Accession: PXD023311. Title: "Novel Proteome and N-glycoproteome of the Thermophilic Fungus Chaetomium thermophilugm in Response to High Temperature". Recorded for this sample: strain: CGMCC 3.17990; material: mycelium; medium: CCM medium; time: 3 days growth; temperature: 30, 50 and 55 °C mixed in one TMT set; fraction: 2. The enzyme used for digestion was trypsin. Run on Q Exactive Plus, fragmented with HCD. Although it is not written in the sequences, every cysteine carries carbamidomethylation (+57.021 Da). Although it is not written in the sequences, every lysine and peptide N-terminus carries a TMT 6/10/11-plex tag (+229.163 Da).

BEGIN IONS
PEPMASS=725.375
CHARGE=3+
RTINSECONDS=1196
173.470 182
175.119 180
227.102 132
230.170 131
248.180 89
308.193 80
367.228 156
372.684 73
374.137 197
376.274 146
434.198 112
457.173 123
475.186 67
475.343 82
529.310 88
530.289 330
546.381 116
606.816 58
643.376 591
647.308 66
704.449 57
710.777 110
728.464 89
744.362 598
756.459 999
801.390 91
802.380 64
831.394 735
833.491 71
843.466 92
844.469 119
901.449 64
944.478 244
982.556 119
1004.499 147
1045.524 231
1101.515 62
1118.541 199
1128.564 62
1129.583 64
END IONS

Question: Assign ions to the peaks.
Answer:
y1 +R: 175.119
y4 +GSD: 434.198
y6 +NV: 647.308
y7 +P: 744.362
y7^2+: 372.684
y8 +S: 831.394
y9 +L: 944.478
y10 +T: 1045.524
b1 +H: 367.228
b2 +Y: 530.289
b3 +I: 643.376
b4 +L: 756.459
b6 +PE: 982.556
b7 +M[Oxidation]: 1129.583
y11-CH4SO: 1128.564
b8-H2O^2+: 606.816
a4: 728.464
internal PE: 227.102
internal PEM[Oxidation]: 374.137
internal PEM[Oxidation]T: 475.186
cleaved tag: 230.170

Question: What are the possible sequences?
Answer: HYILPEM[Oxidation]TLSPNVGSDR
Reliability: high, 99%

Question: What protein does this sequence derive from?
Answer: Ran-specific GTPase-activating protein 1-like protein (CTHT_0026550, G0S6K6, Chaetomium thermophilum), residues 153 to 169.

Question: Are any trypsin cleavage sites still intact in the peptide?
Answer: Missed cleavages: none.

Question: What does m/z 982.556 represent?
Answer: Ion b6 is the peak at m/z 982.556: the first 6 residues (HYILPE), charge 1+.

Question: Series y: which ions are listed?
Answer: y1, y4, y6, y7, y8, y9 and y10.